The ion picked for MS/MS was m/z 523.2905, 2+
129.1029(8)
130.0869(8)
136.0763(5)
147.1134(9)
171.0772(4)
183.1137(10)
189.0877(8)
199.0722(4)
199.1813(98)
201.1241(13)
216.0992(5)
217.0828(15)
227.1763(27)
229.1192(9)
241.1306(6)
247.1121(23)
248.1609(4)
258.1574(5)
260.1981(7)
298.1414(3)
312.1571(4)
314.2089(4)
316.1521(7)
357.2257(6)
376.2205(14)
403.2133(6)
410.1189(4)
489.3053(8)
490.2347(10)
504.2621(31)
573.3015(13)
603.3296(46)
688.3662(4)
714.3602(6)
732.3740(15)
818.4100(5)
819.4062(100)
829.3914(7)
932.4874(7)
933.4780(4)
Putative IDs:
1. ILSEVTRPM | firm, 99%
Calculated monoisotopic mass: 1044.5638 Da
Species: Homo sapiens
Residues the ladder does not order: P8-M9
Peak annotations: y2 247.1121, y3 403.2133, y4 504.2621, y5 603.3296, y6 732.3740, y7 819.4062, y8 932.4874, b2 227.1763, b3 314.2089, y6-H2O 714.3602, a2 199.1813, LS-H2O internal 183.1137, SE-CO internal 189.0877, SE-H2O internal 199.0722, LS internal 201.1241, SE internal 217.0828, EV internal 229.1192, TR internal 258.1574, SEV-H2O internal 298.1414, SEV internal 316.1521, VTR internal 357.2257

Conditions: Sample: Homo sapiens. For these spectra the fragmentation method was HCD.